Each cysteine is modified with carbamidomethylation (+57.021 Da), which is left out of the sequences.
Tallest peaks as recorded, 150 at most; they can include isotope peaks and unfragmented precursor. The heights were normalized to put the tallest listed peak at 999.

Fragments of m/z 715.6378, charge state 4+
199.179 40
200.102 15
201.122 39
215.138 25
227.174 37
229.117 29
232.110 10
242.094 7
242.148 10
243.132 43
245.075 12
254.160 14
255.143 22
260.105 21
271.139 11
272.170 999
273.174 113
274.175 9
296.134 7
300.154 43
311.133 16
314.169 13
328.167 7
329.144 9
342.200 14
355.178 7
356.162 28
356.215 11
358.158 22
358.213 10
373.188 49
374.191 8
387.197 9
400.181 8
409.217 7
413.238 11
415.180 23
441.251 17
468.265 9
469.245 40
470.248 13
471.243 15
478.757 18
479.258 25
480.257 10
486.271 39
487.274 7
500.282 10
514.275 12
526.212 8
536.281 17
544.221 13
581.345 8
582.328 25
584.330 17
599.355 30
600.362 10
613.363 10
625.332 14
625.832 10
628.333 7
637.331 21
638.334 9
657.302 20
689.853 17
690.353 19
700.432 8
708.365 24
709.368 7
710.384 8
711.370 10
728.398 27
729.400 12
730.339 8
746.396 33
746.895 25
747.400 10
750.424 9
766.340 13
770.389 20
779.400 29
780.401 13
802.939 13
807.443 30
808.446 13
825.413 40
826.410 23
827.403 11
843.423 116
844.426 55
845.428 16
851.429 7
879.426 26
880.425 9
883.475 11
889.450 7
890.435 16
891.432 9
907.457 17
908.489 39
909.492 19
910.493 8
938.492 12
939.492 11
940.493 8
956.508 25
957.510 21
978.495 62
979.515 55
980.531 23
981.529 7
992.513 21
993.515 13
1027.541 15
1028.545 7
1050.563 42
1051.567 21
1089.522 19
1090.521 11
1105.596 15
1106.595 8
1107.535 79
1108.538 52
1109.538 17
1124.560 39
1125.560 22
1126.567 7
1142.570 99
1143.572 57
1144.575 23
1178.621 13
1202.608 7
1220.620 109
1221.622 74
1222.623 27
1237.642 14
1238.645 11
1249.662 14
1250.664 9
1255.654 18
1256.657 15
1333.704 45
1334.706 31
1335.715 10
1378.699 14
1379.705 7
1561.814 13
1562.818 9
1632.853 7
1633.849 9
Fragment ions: 199.179 int. LL-28, 200.102 int. AQ, 201.122 int. DI-28, 215.138 int. LE-28, 227.174 int. LL, 229.117 int. DI, 232.110 a2, 242.094 b2-18, 243.132 int. LE, 245.075 int. ED, 254.160 y2-18, 255.143 y2-17, 260.105 b2, 271.139 int. AQA, 272.170 y2, 273.174 y2 13C, 274.175 y2 13C2, 296.134 int. TGH, 300.154 int. DIA, 311.133 int. EAQ-18, 314.169 int. LEA, 329.144 int. EAQ, 342.200 int. DLL, 355.178 b3-18, 356.162 b3-17, 356.215 int. LLE, 358.158 int. LED, 358.213 int. MLL, 373.188 b3, 374.191 b3 13C, 387.197 y3, 400.181 int. EAQA, 409.217 int. TGHI, 413.238 int. IADL, 415.180 int. DIAD, 468.265 b4-18, 469.245 b4-17, 470.248 b4-17 13C, 471.243 int. LLED, 479.258 int. HIID, 480.257 int. HIID 13C, 486.271 b4, 487.274 b4 13C, 500.282 y4, 581.345 b5-18, 582.328 b5-17, 599.355 b5, 600.362 b5 13C, 613.363 y5, 625.332 y12^2, 625.832 y12^2 13C, 689.853 y13^2, 690.353 y13^2 13C, 710.384 b6-18, 728.398 b6, 729.400 b6 13C, 746.396 y14^2, 746.895 y14^2 13C, 747.400 y14^2 13C2, 750.424 y6, 802.939 y15^2, 807.443 y7, 808.446 y7 13C, 825.413 b7-18, 826.410 b7-18 13C, 843.423 b7, 844.426 b7 13C, 845.428 b7 13C2, 908.489 y8, 909.492 y8 13C, 910.493 y8 13C2, 938.492 b8-18, 939.492 b8-18 13C, 940.493 b8-18 13C2, 956.508 b8, 957.510 b8 13C, 1027.541 b9, 1028.545 b9 13C, 1050.563 y10, 1051.567 y10 13C, 1124.560 b10-18, 1125.560 b10-18 13C, 1126.567 b10-18 13C2, 1142.570 b10, 1143.572 b10 13C, 1144.575 b10 13C2, 1178.621 y11, 1237.642 b11-18, 1238.645 b11-18 13C, 1249.662 y12, 1250.664 y12 13C, 1255.654 b11, 1256.657 b11 13C, 1378.699 y13, 1379.705 y13 13C
Possible peptides: {"QMLLLEDIADLLLEAQAATGHIIDPR": 0.99}
Modifications: none
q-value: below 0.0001
From protein: Desmoplakin b (LOC115591463, A0A671W225)
Position in protein: 1770-1795
Measured neutral mass: 2858.522 Da
Order not shown by the fragments: Q1-M2, P25-R26

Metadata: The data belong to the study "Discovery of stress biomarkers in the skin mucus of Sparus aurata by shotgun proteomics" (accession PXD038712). The sample was prepared from Sparus aurata. Sample conditions: material: skin mucus; treatment: hypoxia. The proteins were cleaved with trypsin. Tandem mass spectra were obtained on Q Exactive.